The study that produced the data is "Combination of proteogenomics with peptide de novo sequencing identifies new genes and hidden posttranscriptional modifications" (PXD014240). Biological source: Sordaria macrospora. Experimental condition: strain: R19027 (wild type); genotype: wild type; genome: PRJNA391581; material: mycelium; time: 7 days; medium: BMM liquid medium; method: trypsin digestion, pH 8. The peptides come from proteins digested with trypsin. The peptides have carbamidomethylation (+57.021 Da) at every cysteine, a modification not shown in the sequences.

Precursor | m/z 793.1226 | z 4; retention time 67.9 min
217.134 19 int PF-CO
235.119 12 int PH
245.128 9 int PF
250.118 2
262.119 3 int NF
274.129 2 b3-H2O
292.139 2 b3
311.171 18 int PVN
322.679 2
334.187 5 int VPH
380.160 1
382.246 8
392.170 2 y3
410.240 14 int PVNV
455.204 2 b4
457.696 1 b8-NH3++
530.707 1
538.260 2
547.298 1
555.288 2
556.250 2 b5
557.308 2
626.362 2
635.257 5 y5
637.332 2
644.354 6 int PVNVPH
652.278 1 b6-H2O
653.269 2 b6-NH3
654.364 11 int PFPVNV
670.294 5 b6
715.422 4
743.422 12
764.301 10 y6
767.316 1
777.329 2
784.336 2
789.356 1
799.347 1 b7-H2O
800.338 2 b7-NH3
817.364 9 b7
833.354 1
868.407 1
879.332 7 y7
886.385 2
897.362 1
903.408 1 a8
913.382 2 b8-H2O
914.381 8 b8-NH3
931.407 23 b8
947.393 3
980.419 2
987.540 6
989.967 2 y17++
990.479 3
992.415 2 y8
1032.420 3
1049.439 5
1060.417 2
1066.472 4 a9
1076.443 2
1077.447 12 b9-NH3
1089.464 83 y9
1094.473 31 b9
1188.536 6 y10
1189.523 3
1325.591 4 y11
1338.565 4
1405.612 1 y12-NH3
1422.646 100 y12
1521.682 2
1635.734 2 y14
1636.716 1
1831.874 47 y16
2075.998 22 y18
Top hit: GPHYTNFNYPFPVNVPHVPIDENECGR
Confidence: 99%
Monoisotopic mass: 3168.4512 Da | Backbone bonds with an ion: 19 of 26 | From protein: beta-galactosidase (SMACR_06980, A0A8S8ZLJ7) | Order not shown by the fragments: G1-H3, P12-V13, N14-V15, N23-E24, C25-R27